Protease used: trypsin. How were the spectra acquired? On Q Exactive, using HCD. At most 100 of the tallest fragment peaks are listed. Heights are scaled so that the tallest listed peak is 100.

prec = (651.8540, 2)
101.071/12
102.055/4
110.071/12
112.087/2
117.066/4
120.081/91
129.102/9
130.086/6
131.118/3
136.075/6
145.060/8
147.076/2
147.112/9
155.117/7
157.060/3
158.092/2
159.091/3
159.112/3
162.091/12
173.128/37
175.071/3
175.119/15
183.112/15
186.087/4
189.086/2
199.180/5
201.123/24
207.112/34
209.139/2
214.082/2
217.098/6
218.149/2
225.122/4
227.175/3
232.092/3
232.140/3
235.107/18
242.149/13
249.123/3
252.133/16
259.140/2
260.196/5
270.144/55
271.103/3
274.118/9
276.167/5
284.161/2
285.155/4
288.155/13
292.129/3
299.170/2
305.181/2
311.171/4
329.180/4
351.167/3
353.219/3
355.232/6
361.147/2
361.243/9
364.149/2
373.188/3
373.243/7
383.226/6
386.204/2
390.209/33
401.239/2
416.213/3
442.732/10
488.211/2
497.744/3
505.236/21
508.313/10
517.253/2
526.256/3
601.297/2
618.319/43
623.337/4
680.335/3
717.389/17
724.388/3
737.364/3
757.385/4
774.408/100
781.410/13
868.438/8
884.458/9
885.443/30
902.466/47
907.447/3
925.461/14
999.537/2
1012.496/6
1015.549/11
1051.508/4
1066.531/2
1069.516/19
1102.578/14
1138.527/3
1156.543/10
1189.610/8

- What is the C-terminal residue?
  Arginine [R].

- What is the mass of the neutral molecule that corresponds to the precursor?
  The expression (m/z − 1.00728) × 2 evaluates to 1301.693 Da.

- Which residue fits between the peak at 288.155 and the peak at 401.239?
  It works out to 113.084, which fits leucine or isoleucine (L/I) (residue mass 113.084).

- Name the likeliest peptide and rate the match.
  1. LSSLQGVLDNTR: 0.99

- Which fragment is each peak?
  774.408: y7 | 270.144: b3-H2O | 902.466: y8 | 618.319: y5 | 173.128: a2 | 390.209: y3 | 885.443: y8-NH3 | 201.123: b2 | 505.236: y4 | 717.389: y6 | 183.112: b2-H2O | 175.119: y1 | 1102.578: y10 | 242.149: int(LQ) | 288.155: b3 | 101.071: imm(Q) | 1015.549: y9 | 442.732: y8-H2O++ | 884.458: y8-H2O | 1189.610: y11 | 373.243: a4 | 383.226: b4-H2O | 276.167: y2 | 285.155: int(QGV) | 186.087: int(QG) | 329.180: int(SLQ) | 311.171: int(SLQ-H2O) | 757.385: y7-NH3 | 416.213: int(SSLQ) | 157.060: int(SS-H2O) | 175.071: int(SS) | 401.239: b4 | 158.092: y1-NH3 | 488.211: y4-NH3 | 386.204: int(SLQG) | 259.140: y2-NH3 | 601.297: y5-NH3 | 299.170: int(LQG) | 147.076: int(SS-CO) | 112.087: imm(R-NH3)

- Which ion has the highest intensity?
  m/z 774.408 is due to y7, that is, the last 7 residues (GVLDNTR), charge 1+.

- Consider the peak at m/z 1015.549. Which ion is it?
  The ion y9 gives the peak at m/z 1015.549; it corresponds to the last 9 residues (LQGVLDNTR), charge 1+.

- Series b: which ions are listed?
  b2, b3 and b4.

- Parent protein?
  Sarcolemmal membrane-associated protein (CG17494-RB, B5RJH6), residues 408 to 419 (shared; other genes: 1).